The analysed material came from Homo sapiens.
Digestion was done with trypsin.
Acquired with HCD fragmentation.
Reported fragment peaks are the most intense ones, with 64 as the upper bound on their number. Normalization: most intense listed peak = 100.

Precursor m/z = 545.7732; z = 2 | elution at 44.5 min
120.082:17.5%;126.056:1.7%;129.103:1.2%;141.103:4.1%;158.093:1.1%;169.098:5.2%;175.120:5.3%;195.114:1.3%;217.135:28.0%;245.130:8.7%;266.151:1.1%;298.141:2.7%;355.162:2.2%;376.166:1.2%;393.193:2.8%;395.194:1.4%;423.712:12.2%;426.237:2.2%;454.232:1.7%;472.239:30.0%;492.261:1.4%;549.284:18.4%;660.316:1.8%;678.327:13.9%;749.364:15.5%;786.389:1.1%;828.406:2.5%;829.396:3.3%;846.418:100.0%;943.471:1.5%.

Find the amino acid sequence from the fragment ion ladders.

Precursor m/z 545.7732, charge 2+, neutral mass 1089.532 Da.

We read the y series from the C-terminus, starting from water plus a proton (19.018):
y1 175.120: +156.102 = R
y3 393.193: +218.073 = maybe A + M(+15.99), or M + S; order not shown
y4 492.261: +99.068 = V
y5 549.284: +57.023 = G
y6 678.327: +129.043 = E
y7 749.364: +71.037 = A
y8 846.418: +97.054 = P
y9 943.471: +97.053 = P
Delta (MH+ - last y): 147.07 = F

From these steps alone: FPPAEGV[218.073 Da]R.

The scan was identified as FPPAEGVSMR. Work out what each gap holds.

218.073: SM, 218.073 by calculation
Total: 1089.528 Da calculated, 1089.532 Da from the precursor.

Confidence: near certain, 99%
Fragment ions: y1 (175.120); y3 (393.193); y4 (492.261); y5 (549.284); y6 (678.327); y7 (749.364); y8 (846.418); y8 2+ (423.712); y9 (943.471); y9 2+ (472.239); b2 (245.130); y1-NH3 (158.093); y3-NH3 (376.166); y6-H2O (660.316); y8-H2O (828.406); y8-NH3 (829.396); a2 (217.135); int PA-CO (141.103); int PA (169.098); int PP (195.114); int PPA (266.151); int PAE (298.141); int PAEG (355.162); int PPAE (395.194); int PAEGV (454.232); imm F (120.082)